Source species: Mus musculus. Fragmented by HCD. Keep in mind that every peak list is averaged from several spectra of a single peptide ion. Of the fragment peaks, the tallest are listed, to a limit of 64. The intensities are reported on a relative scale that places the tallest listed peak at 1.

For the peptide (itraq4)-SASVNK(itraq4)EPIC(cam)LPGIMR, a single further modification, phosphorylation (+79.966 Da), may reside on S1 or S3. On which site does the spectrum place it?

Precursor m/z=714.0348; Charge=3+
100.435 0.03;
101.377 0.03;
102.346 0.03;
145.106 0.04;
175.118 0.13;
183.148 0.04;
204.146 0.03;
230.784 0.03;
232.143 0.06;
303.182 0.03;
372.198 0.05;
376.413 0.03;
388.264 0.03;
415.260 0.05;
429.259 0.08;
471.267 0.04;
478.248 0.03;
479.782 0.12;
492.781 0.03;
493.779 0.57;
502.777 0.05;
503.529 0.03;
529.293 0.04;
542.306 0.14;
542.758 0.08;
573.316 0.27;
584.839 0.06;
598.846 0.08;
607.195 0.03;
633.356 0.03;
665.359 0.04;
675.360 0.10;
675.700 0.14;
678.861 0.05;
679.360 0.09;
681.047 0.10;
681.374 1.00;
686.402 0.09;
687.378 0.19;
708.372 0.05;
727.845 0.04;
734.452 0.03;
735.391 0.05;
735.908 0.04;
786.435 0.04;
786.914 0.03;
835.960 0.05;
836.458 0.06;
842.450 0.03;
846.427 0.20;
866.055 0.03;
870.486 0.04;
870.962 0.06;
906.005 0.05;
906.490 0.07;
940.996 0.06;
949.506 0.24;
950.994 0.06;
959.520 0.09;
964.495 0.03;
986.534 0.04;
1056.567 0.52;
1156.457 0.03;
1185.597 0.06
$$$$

The position is S3, as in (itraq4)-SAS(ph)VNK(itraq4)EPIC(cam)LPGIMR. The site that agrees with b1 at 232.143 and b2 at 303.182 is S3 and not S1.

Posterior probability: 0.98
What each peak is: 145.106 = intact tag, 175.118 = y1, 204.146 = a1, 232.143 = b1, 303.182 = b2, 372.198 = b3-H3PO4, 429.259 = b6-H3PO4(2+), 471.267 = b4-H3PO4, 478.248 = b6(2+), 493.779 = b7-H3PO4(2+), 542.306 = b8-H3PO4(2+), 542.758 = b7(2+), 573.316 = y5, 598.846 = b9-H3PO4(2+), 678.861 = b10-H3PO4(2+), 679.360 = b10-H3PO4(2+) 13C, 681.374 = parent-H3PO4(3+), 686.402 = y6, 708.372 = parent-NH3(3+), 727.845 = b10(2+), 735.391 = b11-H3PO4(2+), 786.435 = y12(2+), 835.960 = y13(2+), 836.458 = y13(2+) 13C, 846.427 = y7, 870.486 = y14-H3PO4(2+), 906.005 = y15-H3PO4(2+), 959.520 = y8, 986.534 = b7-H3PO4, 1056.567 = y9, 1185.597 = y10